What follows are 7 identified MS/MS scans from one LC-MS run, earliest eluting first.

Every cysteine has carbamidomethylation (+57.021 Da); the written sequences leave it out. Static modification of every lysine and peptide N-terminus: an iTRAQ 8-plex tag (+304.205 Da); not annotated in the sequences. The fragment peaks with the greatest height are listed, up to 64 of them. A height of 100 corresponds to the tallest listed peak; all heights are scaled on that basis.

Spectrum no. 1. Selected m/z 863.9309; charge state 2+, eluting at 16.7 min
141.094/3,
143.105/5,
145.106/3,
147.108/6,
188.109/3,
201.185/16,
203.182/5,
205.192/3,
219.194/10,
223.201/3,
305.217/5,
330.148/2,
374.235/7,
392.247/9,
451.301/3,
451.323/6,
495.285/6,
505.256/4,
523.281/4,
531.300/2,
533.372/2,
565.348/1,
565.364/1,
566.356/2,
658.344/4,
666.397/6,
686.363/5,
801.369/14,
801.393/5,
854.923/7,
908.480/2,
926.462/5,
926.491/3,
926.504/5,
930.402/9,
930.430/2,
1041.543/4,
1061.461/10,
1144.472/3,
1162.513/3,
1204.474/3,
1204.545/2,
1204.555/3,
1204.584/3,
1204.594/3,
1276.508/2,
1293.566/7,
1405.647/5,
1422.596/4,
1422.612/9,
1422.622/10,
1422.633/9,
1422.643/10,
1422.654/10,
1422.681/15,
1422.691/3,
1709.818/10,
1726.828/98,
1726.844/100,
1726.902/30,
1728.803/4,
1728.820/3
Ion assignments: y1 = 451.323 | y2 = 565.364 | y3 = 666.397 | y5 = 926.491 | y7 = 1204.584 | b1 = 392.247 | b2 = 523.281 | b4 = 801.369 | b5 = 930.430 | b6 = 1061.461 | b7 = 1162.513 | y5-H2O = 908.480 | a2 = 495.285 | a3 = 658.344 | prec-H2O++ = 854.923
Top hit: SMYDEMTNK
Chance of being right: 90%
Next best: none close
Molecular formula: C59[13C]14H119N17[15N]2O24S2
Mass error: -3.2 ppm
Share of listed intensity explained: 15%
Precursor neutral mass: 1725.847 Da

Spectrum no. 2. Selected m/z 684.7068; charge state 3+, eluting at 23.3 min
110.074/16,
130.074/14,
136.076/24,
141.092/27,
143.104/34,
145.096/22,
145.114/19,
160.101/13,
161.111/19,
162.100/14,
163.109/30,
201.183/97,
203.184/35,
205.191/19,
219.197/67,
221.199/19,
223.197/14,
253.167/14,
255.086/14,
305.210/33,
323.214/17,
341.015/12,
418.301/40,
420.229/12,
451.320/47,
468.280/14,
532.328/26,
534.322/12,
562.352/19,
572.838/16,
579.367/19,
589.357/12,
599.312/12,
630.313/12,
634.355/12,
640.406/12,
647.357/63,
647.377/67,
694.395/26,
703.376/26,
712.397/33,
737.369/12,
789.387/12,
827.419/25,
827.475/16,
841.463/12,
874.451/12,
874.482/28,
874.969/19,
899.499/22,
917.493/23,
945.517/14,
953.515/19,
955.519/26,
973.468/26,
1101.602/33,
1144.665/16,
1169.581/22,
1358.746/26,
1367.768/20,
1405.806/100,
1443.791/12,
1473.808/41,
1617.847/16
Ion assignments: y1 = 451.320 | y2 = 579.367 | y3 = 694.395 | y9 = 1405.806 | b1 = 418.301 | b3 = 647.357 | b7 = 1144.665 | b7++ = 572.838 | b9 = 1358.746 | b10 = 1473.808 | y2-NH3 = 562.352 | y11-NH3 = 1617.847
Top hit: INDIRVEVDDQK
Chance of being right: 99%
Next best: none close
Molecular formula: C74[13C]14H150N24[15N]2O29
Mass error: -23.7 ppm
Share of listed intensity explained: 27%
Precursor neutral mass: 2051.099 Da

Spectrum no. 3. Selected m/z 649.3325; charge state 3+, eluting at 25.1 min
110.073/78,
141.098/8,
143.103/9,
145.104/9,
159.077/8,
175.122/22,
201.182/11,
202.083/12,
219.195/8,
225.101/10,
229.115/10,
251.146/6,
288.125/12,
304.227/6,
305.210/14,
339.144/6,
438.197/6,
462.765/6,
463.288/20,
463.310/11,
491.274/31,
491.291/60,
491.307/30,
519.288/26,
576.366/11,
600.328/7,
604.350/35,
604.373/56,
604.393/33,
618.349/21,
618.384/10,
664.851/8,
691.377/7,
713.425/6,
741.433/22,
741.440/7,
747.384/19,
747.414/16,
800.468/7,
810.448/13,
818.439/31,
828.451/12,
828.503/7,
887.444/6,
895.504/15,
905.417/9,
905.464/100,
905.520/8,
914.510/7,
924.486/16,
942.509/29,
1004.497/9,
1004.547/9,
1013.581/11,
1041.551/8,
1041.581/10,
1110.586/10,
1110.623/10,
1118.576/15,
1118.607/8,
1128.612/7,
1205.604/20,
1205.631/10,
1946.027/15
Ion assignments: y1 = 175.122 | y5 = 519.288 | y6 = 618.349 | y7 = 747.414 | y8 = 818.439 | y9 = 905.464 | y10 = 1004.547 | y11 = 1118.576 | y12 = 1205.604 | b1 = 491.291 | b2 = 604.373 | b3 = 741.433 | b4 = 828.451 | b5 = 942.509 | b6 = 1041.581 | b7 = 1128.612 | b8++ = 600.328 | b9++ = 664.851 | y5-H2O++ = 251.146 | y9-H2O = 887.444 | b4-H2O = 810.448 | b5-H2O = 924.486 | b7-H2O = 1110.586 | a4 = 800.468 | a5 = 914.510 | a6 = 1013.581 | prec = 1946.027 | internal SA = 159.077 | internal SN = 202.083 | internal HSN = 339.144 | imm H = 110.073 | whole tag = 305.210
Top hit: WIHSNVSAEVASSVR
Chance of being right: 99%
Next best: none close
Molecular formula: C78[13C]7H136N25[15N]O26
Mass error: -29.1 ppm
Share of listed intensity explained: 63%
Precursor neutral mass: 1944.976 Da

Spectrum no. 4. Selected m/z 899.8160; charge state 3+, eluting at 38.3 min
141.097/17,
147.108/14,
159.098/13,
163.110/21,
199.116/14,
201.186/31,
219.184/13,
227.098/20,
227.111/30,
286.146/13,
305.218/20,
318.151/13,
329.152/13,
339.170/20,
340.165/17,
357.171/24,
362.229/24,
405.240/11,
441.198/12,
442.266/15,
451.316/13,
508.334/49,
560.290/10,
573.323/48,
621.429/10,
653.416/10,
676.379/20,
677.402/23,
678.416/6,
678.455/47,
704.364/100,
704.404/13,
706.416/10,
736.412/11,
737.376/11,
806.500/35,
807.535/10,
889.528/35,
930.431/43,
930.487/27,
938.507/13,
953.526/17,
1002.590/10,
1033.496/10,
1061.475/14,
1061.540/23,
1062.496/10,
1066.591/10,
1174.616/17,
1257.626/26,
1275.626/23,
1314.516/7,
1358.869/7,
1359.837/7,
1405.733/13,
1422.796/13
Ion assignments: y1 = 451.316 | y2 = 508.334 | y3 = 621.429 | y4 = 678.455 | y6 = 806.500 | y7 = 953.526 | y12 = 1422.796 | b1 = 362.229 | b4 = 573.323 | b5 = 704.364 | b10 = 1275.626 | y7-CH4SO = 889.528 | y12-NH3 = 1405.733 | b10-H2O = 1257.626 | internal PTSA = 357.171
Top hit: GGPGMPEMLTPTSAIM[Oxidation]GAGLGK
Chance of being right: 90%
Next best: none close
Molecular formula: C102[13C]14H197N29[15N]2O35S3
Mass error: +3.7 ppm
Share of listed intensity explained: 43%
Precursor neutral mass: 2696.426 Da

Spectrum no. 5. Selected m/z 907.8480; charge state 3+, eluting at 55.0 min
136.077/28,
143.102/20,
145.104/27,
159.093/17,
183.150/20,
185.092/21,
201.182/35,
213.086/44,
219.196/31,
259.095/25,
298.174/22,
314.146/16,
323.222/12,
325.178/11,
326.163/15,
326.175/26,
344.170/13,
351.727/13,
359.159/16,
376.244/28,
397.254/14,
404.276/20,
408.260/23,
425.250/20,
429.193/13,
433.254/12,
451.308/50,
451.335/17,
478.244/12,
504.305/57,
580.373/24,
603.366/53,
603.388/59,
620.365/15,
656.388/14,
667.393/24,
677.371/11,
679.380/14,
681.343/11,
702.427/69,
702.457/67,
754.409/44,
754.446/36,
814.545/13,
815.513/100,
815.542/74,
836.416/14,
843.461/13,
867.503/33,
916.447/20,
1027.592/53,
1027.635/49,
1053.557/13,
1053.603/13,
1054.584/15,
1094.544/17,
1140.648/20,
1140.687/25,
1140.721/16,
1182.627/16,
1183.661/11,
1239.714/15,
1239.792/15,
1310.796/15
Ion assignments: y3 = 667.393 | y5 = 867.503 | y6 = 1053.603 | y7 = 1182.627 | b1 = 376.244 | b3 = 504.305 | b4 = 603.388 | b5 = 702.457 | b6 = 815.542 | b8 = 1027.592 | b9 = 1140.687 | b11 = 1310.796 | y5-H2O++ = 425.250 | imm W = 159.093
Top hit: AGAVVLPDLVATQEWLSSEK
Chance of being right: 99%
Next best: none close
Molecular formula: C109[13C]14H201N29[15N]2O37
Mass error: +0.4 ppm
Share of listed intensity explained: 30%
Precursor neutral mass: 2720.522 Da

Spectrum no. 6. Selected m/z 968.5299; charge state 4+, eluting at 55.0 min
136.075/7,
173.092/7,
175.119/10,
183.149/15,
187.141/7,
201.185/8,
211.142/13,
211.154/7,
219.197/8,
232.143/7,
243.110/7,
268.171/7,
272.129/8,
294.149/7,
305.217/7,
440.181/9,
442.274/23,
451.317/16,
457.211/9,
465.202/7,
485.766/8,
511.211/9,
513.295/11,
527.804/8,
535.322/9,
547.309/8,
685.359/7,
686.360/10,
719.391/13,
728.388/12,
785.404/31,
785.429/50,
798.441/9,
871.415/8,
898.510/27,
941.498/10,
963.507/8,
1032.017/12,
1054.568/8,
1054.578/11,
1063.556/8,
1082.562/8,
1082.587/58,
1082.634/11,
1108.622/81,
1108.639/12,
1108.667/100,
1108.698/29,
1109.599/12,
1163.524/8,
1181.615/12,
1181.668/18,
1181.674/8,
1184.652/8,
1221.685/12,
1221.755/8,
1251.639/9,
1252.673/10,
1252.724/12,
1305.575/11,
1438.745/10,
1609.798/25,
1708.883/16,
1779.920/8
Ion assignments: y1 = 175.119 | y2 = 232.143 | y8 = 785.429 | y9 = 898.510 | y11 = 1108.639 | y12 = 1221.755 | b1 = 442.274 | b4 = 685.359 | b5 = 798.441 | b8 = 1082.587 | b9 = 1181.668 | b10 = 1252.673 | b12++ = 719.391 | b14 = 1609.798 | b15 = 1708.883 | b16 = 1779.920 | b19-H2O++ = 1032.017
Top hit: HAGDLGNIVANADGVAEATIVDNQIPLIGPNSVVGR
Chance of being right: 90%
Next best: none close
Molecular formula: C160[13C]7H276N49[15N]O55
Mass error: +9.4 ppm
Share of listed intensity explained: 33%
Precursor neutral mass: 3870.090 Da

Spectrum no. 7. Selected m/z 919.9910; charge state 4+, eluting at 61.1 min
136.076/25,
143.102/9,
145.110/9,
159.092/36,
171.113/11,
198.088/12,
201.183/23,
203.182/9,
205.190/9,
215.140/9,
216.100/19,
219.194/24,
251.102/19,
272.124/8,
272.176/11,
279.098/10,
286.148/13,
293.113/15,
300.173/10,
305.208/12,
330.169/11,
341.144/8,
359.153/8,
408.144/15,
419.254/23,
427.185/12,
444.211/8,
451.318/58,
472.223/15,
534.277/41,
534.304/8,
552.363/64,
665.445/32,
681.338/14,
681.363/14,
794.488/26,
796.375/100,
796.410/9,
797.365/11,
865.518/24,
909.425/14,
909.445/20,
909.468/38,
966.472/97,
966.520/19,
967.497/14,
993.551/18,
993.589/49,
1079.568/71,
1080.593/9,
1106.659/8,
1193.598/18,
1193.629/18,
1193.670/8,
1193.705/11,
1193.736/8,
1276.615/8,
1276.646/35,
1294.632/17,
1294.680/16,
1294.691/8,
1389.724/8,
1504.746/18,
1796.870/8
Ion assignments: y1 = 451.318 | y2 = 552.363 | y3 = 665.445 | y4 = 794.488 | y5 = 865.518 | y7 = 993.589 | y8 = 1106.659 | y9 = 1193.705 | b1 = 419.254 | b2 = 534.277 | b3 = 681.363 | b4 = 796.375 | b5 = 909.468 | b6 = 966.472 | b7 = 1079.568 | b8 = 1193.598 | b9 = 1294.680 | b9-H2O = 1276.646 | b10-H2O = 1389.724 | b11-H2O = 1504.746 | b13-H2O = 1796.870 | internal LG = 171.113 | internal TL = 215.140 | internal DY-CO = 251.102 | internal GDV = 272.124 | internal DY = 279.098 | internal YE = 293.113 | internal GDVS = 359.153 | internal NTLD = 444.211 | imm Y = 136.076 | imm W = 159.092
Top hit: NDFDLGLNTLDYEVWLGDVSIGAAELTK
Chance of being right: 99%
Next best: none close
Molecular formula: C152[13C]14H258N38[15N]2O53
Mass error: +5.9 ppm
Share of listed intensity explained: 68%
Precursor neutral mass: 3675.935 Da

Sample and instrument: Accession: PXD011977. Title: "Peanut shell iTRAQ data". The sample was sourced from Arachis hypogaea. Enzymatic digestion was performed using trypsin. Mass spectrometer: TripleTOF 5600.